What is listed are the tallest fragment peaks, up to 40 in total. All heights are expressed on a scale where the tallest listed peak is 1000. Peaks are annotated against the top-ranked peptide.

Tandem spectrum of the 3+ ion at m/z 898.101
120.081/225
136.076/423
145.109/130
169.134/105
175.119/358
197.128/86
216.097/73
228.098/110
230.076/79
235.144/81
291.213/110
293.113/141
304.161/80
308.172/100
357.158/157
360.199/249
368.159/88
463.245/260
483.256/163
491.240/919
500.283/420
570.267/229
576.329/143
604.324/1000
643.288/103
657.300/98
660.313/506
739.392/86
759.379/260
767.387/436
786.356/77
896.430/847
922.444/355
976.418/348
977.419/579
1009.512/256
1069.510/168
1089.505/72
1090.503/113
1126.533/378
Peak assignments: {"175.119": "y1 +R", "304.161": "y2 +E", "500.283": "y4 +PV", "660.313": "y5 +C(+57.02)", "759.379": "y6 +V", "922.444": "y7 +Y", "1069.510": "y8 +F", "1126.533": "y9 +G", "360.199": "b2 +(+144.10)-SQ", "491.240": "b3 +M", "604.324": "b4 +I", "767.387": "b5 +Y", "896.430": "b6 +E", "1009.512": "b7 +I", "483.256": "y4-NH3", "643.288": "y5-NH3", "463.245": "a3", "576.329": "a4", "739.392": "a5", "169.134": "int. PV-CO", "197.128": "int. PV", "216.097": "int. SQ", "230.076": "int. DN", "293.113": "int. YE", "357.158": "int. VC(+57.02)P", "368.159": "int. GFY", "120.081": "immonium F", "136.076": "immonium Y", "145.109": "whole tag"}
Peptide: (+144.10)-SQMIYEIIDNSQGFYVC(+57.02)PVER
P(correct): 99%
Molecular formula: C116[13C]3H182N29[15N]O37S2 | Calculated mass: 2691.2795 Da | Explained intensity: 82% | Bonds covered: 14 of 20 | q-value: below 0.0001 | Source protein: Phosphoserine aminotransferase (Psat1, Q99K85) | Organism: Mus musculus | Neutral mass: 2691.281 Da | Residues the ladder does not order: S1-Q2, I8-Q12, P18-V19

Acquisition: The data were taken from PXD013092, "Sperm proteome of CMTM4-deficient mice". Sample source (organism): Mus musculus. Sample conditions: material: sperm; itraq mix: Cmtm4 knockout and wild type. Protein digestion was performed with trypsin. Data were collected on Q Exactive.